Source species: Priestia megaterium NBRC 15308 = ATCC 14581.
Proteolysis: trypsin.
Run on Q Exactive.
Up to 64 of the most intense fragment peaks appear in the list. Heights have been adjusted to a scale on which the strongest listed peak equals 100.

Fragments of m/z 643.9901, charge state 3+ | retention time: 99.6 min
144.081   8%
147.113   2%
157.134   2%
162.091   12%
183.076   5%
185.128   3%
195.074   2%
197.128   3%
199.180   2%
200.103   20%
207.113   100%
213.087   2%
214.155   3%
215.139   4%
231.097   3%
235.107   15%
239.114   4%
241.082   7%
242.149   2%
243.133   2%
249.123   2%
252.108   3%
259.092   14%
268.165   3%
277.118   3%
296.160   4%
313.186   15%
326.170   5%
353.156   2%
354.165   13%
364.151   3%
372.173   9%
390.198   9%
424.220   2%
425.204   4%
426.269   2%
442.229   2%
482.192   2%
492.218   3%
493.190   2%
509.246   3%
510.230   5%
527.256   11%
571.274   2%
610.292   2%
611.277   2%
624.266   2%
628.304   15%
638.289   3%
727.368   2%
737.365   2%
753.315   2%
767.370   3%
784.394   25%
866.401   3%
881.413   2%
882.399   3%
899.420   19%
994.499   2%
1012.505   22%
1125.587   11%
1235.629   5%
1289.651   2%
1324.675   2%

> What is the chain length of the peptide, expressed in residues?
A total of 17 residues.

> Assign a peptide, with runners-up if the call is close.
{"SFEEIAQIIDGVTHNEK": "confident, 99%"}

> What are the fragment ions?
147.113 is y(1); 157.134 is int. IA-CO; 185.128 is int. IA; 200.103 is int. AQ; 207.113 is a(2); 214.155 is int. QI-CO; 215.139 is int. EI-CO; 231.097 is int. EE-CO; 235.107 is b(2); 239.114 is int. TH; 241.082 is int. EE-H2O; 242.149 is int. QI; 243.133 is int. EI; 249.123 is int. FE-CO; 252.108 is int. HN; 259.092 is int. EE; 277.118 is int. FE; 313.186 is int. IAQ; 353.156 is int. THN; 354.165 is int. EEI-H2O; 364.151 is b(3); 372.173 is int. EEI; 390.198 is y(3); 426.269 is int. IAQI; 442.229 is int. EIAQ; 493.190 is b(4); 509.246 is y(4)-H2O; 510.230 is y(4)-NH3; 527.256 is y(4); 610.292 is y(5)-H2O; 611.277 is y(5)-NH3; 628.304 is y(5); 727.368 is y(6); 767.370 is y(7)-NH3; 784.394 is y(7); 881.413 is y(8)-H2O; 882.399 is y(8)-NH3; 899.420 is y(8); 994.499 is y(9)-H2O; 1012.505 is y(9); 1125.587 is y(10); 1235.629 is y(11)-H2O; 1324.675 is y(12)

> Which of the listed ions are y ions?
y1, y3, y4, y5, y6, y7, y8, y9, y10 and y12.

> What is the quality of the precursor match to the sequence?
The theoretical value, m/z 643.9899, yields a relative error of +0.3 ppm.

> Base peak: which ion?
The ion a(2) accounts for m/z 207.113: the first 2 residues (SF), charge 1+, minus CO.